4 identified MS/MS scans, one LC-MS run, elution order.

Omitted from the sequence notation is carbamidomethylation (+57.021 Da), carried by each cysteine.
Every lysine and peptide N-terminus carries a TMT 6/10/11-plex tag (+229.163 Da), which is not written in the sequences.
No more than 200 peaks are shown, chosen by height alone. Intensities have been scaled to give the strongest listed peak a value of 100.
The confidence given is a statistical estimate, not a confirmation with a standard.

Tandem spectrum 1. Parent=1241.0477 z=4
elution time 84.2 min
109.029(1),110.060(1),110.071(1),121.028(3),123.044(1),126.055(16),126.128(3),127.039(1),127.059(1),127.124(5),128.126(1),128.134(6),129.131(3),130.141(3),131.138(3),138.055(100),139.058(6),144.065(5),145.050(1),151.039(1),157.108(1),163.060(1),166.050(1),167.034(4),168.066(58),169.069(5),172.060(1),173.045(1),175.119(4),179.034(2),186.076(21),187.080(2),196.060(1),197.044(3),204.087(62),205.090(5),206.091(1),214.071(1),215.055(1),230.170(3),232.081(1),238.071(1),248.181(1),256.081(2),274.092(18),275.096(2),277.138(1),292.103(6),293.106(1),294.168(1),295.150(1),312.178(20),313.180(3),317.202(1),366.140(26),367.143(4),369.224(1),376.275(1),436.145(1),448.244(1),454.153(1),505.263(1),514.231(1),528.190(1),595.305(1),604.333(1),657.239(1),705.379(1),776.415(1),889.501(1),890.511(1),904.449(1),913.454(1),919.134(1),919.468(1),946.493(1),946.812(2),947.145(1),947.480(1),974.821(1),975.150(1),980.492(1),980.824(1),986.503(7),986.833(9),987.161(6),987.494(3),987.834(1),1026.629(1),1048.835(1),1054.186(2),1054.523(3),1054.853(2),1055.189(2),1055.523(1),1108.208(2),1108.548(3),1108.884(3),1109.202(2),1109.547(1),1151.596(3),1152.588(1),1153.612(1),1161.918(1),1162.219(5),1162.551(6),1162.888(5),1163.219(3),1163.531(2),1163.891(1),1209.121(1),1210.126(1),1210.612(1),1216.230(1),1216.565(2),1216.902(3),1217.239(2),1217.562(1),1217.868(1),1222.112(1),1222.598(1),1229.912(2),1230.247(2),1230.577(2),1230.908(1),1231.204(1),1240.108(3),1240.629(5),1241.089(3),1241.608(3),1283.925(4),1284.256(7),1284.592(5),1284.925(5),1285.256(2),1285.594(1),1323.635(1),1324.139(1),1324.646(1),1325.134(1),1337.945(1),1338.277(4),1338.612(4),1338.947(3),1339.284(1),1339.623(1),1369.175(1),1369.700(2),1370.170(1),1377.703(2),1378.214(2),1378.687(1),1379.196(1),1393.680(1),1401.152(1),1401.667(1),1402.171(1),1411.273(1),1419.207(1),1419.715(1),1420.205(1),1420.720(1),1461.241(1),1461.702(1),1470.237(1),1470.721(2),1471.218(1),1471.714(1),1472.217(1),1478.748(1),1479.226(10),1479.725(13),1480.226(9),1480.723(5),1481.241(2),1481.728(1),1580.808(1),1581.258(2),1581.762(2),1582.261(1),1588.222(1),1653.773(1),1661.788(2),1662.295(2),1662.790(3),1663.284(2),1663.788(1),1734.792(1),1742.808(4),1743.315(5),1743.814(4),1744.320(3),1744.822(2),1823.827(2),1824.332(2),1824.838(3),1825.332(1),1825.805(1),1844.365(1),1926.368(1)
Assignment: SMGVTALFDKESN(HexNAc4Hex5NeuAc2)MTGISDHR at M+2, 90%
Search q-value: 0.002
Annotation: 175.12: y1 +R | 312.18: y2 +H | 705.38: b5 | 776.42: b6 +A | 889.50: b7 +L | 1151.60: b9 +FD | 157.11: y1-H2O | 294.17: y2-H2O | 138.06: oxonium HexNAc fragment | 144.07: oxonium HexNAc fragment | 168.07: oxonium HexNAc-2H2O | 186.08: oxonium HexNAc-H2O | 204.09: oxonium HexNAc | 274.09: oxonium NeuAc-H2O | 292.10: oxonium NeuAc | 366.14: oxonium HexHexNAc | 528.19: oxonium Hex2HexNAc | 986.50: Y1³⁺ | 1054.19: Y2³⁺ | 1108.21: Y3³⁺ | 1162.22: Y4³⁺ | 1377.70: Y0²⁺ | 230.17: whole tag | 126.13: tag reporter | 127.12: tag reporter | 128.13: tag reporter | 128.13: tag reporter | 129.13: tag reporter | 130.14: tag reporter | 131.14: tag reporter | 139.06: oxonium HexNAc fragment+i | 169.07: oxonium HexNAc-2H2O+i | 187.08: oxonium HexNAc-H2O+i | 205.09: oxonium HexNAc+i | 206.09: oxonium HexNAc+2i | 275.10: oxonium NeuAc-H2O+i | 293.11: oxonium NeuAc+i | 313.18: y2+i | 367.14: oxonium HexHexNAc+i | 890.51: b7+i | 986.83: Y1³⁺+i | 987.16: Y1³⁺+2i | 987.49: Y1³⁺+3i | 1054.52: Y2³⁺+i | 1054.85: Y2³⁺+2i | 1055.19: Y2³⁺+3i | 1108.55: Y3³⁺+i | 1108.88: Y3³⁺+2i | 1162.55: Y4³⁺+i | 1162.89: Y4³⁺+2i | 1163.22: Y4³⁺+3i | 1378.21: Y0²⁺+i

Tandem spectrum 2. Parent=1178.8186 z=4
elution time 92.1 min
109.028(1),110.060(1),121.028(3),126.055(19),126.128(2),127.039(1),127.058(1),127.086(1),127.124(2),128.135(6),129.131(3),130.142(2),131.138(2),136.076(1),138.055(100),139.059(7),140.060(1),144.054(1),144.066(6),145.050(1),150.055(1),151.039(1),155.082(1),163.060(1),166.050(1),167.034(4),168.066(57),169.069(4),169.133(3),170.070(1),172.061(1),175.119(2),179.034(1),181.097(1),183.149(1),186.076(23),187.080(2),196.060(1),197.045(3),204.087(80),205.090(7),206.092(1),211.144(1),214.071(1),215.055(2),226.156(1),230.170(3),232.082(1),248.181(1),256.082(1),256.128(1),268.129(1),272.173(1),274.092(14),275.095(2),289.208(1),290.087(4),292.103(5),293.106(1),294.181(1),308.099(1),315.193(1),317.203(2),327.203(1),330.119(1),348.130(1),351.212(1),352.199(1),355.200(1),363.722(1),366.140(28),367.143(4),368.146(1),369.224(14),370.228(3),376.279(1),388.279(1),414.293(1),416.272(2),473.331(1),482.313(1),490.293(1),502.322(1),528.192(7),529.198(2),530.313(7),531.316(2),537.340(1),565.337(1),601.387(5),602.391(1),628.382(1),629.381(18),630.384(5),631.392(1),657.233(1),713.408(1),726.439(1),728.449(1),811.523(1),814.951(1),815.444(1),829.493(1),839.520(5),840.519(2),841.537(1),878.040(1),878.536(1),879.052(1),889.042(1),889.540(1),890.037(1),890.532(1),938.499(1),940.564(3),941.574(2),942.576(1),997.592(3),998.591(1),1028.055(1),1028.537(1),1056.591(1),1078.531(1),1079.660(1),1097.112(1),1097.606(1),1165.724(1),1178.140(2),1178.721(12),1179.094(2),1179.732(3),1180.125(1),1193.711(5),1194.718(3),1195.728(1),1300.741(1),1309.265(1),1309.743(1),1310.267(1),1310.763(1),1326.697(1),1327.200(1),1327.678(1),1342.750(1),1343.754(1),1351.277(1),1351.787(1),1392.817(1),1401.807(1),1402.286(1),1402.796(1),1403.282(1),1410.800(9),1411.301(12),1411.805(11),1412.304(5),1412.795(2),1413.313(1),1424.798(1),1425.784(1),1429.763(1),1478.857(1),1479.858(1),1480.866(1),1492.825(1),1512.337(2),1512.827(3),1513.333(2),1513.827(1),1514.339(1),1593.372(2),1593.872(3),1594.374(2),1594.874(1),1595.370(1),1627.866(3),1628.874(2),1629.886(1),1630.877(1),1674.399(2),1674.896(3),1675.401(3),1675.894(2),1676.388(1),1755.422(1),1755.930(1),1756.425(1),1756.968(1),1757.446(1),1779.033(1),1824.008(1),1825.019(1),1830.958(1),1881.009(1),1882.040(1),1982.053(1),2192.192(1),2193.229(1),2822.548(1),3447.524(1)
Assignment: SVNVPITGPVPTSPNVTVFIPPR with an N-glycan of about 2093 Da, composition not settled, taking the precursor as the M+2 isotope peak, 90%
Annotation: 175.12: y1 +R | 369.22: y3 +PP | 829.49: y7 | 317.20: b1 +S | 416.27: b2 +V | 530.31: b3 +N | 629.38: b4 +V | 839.52: b6 +PI | 940.56: b7 +T | 997.59: b8 +G | 1193.71: b10 +PV | 351.21: y3-H2O | 601.39: a4 | 811.52: a6 | 138.06: oxonium HexNAc fragment | 144.07: oxonium HexNAc fragment | 168.07: oxonium HexNAc-2H2O | 186.08: oxonium HexNAc-H2O | 204.09: oxonium HexNAc | 366.14: oxonium HexHexNAc | 528.19: oxonium Hex2HexNAc | 1410.80: Y1²⁺ | 1512.34: Y2²⁺ | 127.09: GP-CO internal | 155.08: GP internal | 183.15: PI-CO internal | 211.14: PI internal | 256.13: TGP internal | 294.18: PVP internal | 355.20: TGPV internal | 565.34: PITGPV internal | 230.17: whole tag | 126.13: tag reporter | 127.12: tag reporter | 128.14: tag reporter | 129.13: tag reporter | 130.14: tag reporter | 131.14: tag reporter | 139.06: oxonium HexNAc fragment+i | 140.06: oxonium HexNAc fragment+2i | 169.07: oxonium HexNAc-2H2O+i | 170.07: oxonium HexNAc-2H2O+2i | 187.08: oxonium HexNAc-H2O+i | 205.09: oxonium HexNAc+i | 206.09: oxonium HexNAc+2i | 367.14: oxonium HexHexNAc+i | 368.15: oxonium HexHexNAc+2i | 370.23: y3+i | 529.20: oxonium Hex2HexNAc+i | 531.32: b3+i | 602.39: a4+i | 630.38: b4+i | 631.39: b4+2i | 840.52: b6+i | 941.57: b7+i | 942.58: b7+2i | 998.59: b8+i | 1194.72: b10+i | 1195.73: b10+2i | 1411.30: Y1²⁺+i | 1411.81: Y1²⁺+2i | 1412.30: Y1²⁺+3i | 1512.83: Y2²⁺+i | 1513.33: Y2²⁺+2i | 1513.83: Y2²⁺+3i

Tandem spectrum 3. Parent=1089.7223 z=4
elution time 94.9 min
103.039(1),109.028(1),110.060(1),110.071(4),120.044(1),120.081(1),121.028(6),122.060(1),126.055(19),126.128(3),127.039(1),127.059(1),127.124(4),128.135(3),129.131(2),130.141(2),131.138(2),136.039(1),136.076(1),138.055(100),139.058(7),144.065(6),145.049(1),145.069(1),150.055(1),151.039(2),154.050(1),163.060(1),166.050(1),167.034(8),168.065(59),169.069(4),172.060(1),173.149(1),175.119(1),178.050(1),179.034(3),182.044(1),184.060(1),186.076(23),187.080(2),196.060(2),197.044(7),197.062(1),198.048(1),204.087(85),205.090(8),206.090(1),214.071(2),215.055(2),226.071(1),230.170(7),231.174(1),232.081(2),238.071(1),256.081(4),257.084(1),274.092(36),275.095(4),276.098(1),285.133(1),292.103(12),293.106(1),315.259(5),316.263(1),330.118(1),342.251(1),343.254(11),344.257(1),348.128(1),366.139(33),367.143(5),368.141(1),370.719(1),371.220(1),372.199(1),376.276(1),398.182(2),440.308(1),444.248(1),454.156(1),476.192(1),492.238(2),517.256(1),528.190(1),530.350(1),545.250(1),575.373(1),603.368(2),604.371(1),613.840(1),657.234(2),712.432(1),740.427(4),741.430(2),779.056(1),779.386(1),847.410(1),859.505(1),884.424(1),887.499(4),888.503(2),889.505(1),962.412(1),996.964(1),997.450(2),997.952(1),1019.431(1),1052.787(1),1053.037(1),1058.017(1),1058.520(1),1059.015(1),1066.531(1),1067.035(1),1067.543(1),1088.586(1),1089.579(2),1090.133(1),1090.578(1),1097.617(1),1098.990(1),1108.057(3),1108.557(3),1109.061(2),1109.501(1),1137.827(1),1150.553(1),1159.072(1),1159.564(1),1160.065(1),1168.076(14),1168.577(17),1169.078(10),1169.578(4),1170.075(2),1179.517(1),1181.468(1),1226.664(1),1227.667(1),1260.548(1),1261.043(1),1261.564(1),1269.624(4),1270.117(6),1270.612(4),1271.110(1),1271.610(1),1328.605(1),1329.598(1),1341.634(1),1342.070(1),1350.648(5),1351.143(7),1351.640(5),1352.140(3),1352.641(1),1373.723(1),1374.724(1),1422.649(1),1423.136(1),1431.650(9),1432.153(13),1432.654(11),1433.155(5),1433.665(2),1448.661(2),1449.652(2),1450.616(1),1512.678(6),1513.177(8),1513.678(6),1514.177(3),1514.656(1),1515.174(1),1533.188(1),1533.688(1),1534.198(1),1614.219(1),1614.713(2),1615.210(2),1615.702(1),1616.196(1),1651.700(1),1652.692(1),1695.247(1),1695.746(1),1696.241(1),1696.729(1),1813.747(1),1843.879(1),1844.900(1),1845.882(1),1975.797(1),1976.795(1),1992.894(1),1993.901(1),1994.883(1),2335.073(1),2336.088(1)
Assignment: IPYHFPIEFPEEDNR with an N-glycan of about 2223 Da, composition not settled, taking the precursor as the M+1 isotope peak, 90%
Annotation: 343.25: b1 +I | 603.37: b3 +PY | 740.43: b4 +H | 370.72: b4²⁺ | 887.50: b5 +F | 1226.66: b8 +PIE | 1512.68: y12-NH3 | 315.26: a1 | 712.43: a4 | 859.51: a5 | 138.06: oxonium HexNAc fragment | 144.07: oxonium HexNAc fragment | 168.07: oxonium HexNAc-2H2O | 186.08: oxonium HexNAc-H2O | 204.09: oxonium HexNAc | 366.14: oxonium HexHexNAc | 1168.08: Y1²⁺ | 1269.62: Y2²⁺ | 1350.65: Y3²⁺ | 1431.65: Y4²⁺ | 285.13: HF internal | 398.18: PYH internal | 545.25: PYHF internal | 110.07: imm H | 230.17: whole tag | 126.13: tag reporter | 127.12: tag reporter | 128.14: tag reporter | 129.13: tag reporter | 130.14: tag reporter | 131.14: tag reporter | 139.06: oxonium HexNAc fragment+i | 145.07: oxonium HexNAc fragment+i | 169.07: oxonium HexNAc-2H2O+i | 187.08: oxonium HexNAc-H2O+i | 205.09: oxonium HexNAc+i | 231.17: whole tag+i | 316.26: a1+i | 344.26: b1+i | 367.14: oxonium HexHexNAc+i | 371.22: b4²⁺+i | 604.37: b3+i | 741.43: b4+i | 888.50: b5+i | 889.51: b5+2i | 1168.58: Y1²⁺+i | 1169.08: Y1²⁺+2i | 1169.58: Y1²⁺+3i | 1227.67: b8+i | 1270.12: Y2²⁺+i | 1270.61: Y2²⁺+2i | 1271.11: Y2²⁺+3i | 1351.14: Y3²⁺+i | 1351.64: Y3²⁺+2i | 1352.14: Y3²⁺+3i | 1432.15: Y4²⁺+i | 1432.65: Y4²⁺+2i | 1433.16: Y4²⁺+3i | 1513.68: y12-NH3+i

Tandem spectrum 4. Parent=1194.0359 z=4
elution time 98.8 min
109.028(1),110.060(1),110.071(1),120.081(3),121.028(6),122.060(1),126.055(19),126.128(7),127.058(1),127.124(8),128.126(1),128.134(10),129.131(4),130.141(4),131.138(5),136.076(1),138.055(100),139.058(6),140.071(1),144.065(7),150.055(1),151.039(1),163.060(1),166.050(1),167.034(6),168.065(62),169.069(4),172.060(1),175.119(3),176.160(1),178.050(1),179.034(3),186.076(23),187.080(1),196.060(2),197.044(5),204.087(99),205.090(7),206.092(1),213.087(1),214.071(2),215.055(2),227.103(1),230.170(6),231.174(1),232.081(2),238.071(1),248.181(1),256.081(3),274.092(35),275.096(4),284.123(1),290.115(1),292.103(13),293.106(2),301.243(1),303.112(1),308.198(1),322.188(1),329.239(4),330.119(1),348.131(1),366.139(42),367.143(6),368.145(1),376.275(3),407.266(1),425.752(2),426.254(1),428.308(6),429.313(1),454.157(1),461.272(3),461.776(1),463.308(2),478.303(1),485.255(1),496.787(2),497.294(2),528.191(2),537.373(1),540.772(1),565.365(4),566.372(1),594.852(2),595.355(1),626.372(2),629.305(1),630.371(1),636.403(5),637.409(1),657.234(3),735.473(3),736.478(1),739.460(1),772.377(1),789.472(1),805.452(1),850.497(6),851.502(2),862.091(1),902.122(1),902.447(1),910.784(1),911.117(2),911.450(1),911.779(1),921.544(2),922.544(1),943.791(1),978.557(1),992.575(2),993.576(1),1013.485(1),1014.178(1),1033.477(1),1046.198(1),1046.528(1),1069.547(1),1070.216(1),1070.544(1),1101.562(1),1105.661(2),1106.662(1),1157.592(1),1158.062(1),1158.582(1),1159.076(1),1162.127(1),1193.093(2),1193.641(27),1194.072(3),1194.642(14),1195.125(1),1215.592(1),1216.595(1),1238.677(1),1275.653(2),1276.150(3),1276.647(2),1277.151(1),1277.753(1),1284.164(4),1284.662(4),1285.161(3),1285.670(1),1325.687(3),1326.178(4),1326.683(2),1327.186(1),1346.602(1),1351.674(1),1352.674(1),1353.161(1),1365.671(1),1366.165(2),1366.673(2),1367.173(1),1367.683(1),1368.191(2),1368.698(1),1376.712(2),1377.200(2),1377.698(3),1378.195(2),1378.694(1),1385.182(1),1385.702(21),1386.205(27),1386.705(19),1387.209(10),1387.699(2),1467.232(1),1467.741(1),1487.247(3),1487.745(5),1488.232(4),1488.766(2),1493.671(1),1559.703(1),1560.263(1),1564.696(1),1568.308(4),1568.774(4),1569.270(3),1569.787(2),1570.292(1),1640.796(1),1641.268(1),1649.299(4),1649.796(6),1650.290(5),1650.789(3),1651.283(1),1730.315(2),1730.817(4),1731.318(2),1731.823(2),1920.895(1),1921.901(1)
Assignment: VVHAVDAALTAFNAQSN(HexNAc4Hex5NeuAc2)GSYFR at M+1, 90%
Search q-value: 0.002
Annotation: 175.12: y1 +R | 322.19: y2 +F | 329.24: b1 +V | 428.31: b2 +V | 565.37: b3 +H | 636.40: b4 +A | 735.47: b5 +V | 850.50: b6 +D | 425.75: b6²⁺ | 921.54: b7 +A | 461.27: b7²⁺ | 992.58: b8 +A | 496.79: b8²⁺ | 1105.66: b9 +L | 594.85: b10-H2O²⁺ | 301.24: a1 | 537.37: a3 | 138.06: oxonium HexNAc fragment | 144.07: oxonium HexNAc fragment | 168.07: oxonium HexNAc-2H2O | 186.08: oxonium HexNAc-H2O | 204.09: oxonium HexNAc | 274.09: oxonium NeuAc-H2O | 292.10: oxonium NeuAc | 366.14: oxonium HexHexNAc | 528.19: oxonium Hex2HexNAc | 657.23: oxonium HexHexNAcNeuAc | 1284.16: Y0²⁺ | 1385.70: Y1²⁺ | 1487.25: Y2²⁺ | 1649.30: Y4²⁺ | 1730.32: Y5²⁺ | 110.07: imm H | 120.08: imm F | 136.08: imm Y | 230.17: whole tag | 126.13: tag reporter | 127.12: tag reporter | 128.13: tag reporter | 128.13: tag reporter | 129.13: tag reporter | 130.14: tag reporter | 131.14: tag reporter | 139.06: oxonium HexNAc fragment+i | 169.07: oxonium HexNAc-2H2O+i | 187.08: oxonium HexNAc-H2O+i | 205.09: oxonium HexNAc+i | 206.09: oxonium HexNAc+2i | 231.17: whole tag+i | 275.10: oxonium NeuAc-H2O+i | 293.11: oxonium NeuAc+i | 367.14: oxonium HexHexNAc+i | 368.15: oxonium HexHexNAc+2i | 426.25: b6²⁺+i | 429.31: b2+i | 461.78: b7²⁺+i | 497.29: b8²⁺+i | 566.37: b3+i | 595.36: b10-H2O²⁺+i | 637.41: b4+i | 736.48: b5+i | 851.50: b6+i | 922.54: b7+i | 993.58: b8+i | 1106.66: b9+i | 1284.66: Y0²⁺+i | 1285.16: Y0²⁺+2i | 1285.67: Y0²⁺+3i | 1386.21: Y1²⁺+i | 1386.71: Y1²⁺+2i | 1387.21: Y1²⁺+3i | 1487.75: Y2²⁺+i | 1649.80: Y4²⁺+i | 1650.29: Y4²⁺+2i | 1650.79: Y4²⁺+3i | 1730.82: Y5²⁺+i | 1731.32: Y5²⁺+2i | 1731.82: Y5²⁺+3i

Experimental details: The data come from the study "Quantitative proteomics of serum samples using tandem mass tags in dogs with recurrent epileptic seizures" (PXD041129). This sample is of Canis lupus origin. Experimental condition: material: serum. The digesting enzyme was trypsin. Acquired on Q Exactive.